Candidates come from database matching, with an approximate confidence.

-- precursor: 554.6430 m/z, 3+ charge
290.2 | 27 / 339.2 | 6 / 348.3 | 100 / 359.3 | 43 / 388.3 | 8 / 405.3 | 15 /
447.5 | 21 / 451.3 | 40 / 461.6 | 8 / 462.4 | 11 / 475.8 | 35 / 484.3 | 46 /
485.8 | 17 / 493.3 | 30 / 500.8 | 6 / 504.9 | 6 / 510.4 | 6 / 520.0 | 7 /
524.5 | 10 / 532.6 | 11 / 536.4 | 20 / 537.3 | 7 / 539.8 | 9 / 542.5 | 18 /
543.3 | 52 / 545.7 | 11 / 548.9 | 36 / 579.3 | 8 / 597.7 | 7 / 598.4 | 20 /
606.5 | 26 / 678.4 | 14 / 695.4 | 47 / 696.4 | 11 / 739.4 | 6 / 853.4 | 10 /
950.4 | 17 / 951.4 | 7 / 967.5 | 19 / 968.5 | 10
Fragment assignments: 451.3: y1 +K(tmtpro) | 598.4: y2 +F | 695.4: y3 +P | 348.3: y3^2 | 405.3: y4^2 +N | 462.4: y5^2 +N | 739.4: b4 | 853.4: b5 +N | 967.5: b6 +N | 484.3: b6^2 | 606.5: b8^2 +PF | 678.4: y3-NH3 | 950.4: b6-NH3 | 532.6: b7^2 or y7-H2O^2 | 548.9: prec-H2O^3 | 696.4: y3 iso1 | 951.4: b6-NH3 iso1 | 968.5: b6 iso1
Top candidate: (tmtpro)-EFSANNPFK(tmtpro)
Conf.: 99%
Calculated mass: 1660.9070 Da
Precursor error: +0.1 ppm
Bonds covered: 5 of 8
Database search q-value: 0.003
Measured neutral mass: 1660.907 Da
Residues whose order the peaks leave open: E1-A4

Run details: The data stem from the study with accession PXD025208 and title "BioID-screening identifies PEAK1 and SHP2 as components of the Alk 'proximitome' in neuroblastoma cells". Sample organism: Homo sapiens. Recorded for this sample: strain: neuroblastoma cell line expressing inducible ALK-BirA*; material: cells; extract: streptavidin pull-down of biotinylated proteins. The sample was digested using trypsin. MS instrument: Orbitrap Fusion Lumos | fragmentation: CID. Expect fragment mass errors of up to 0.5 m/z.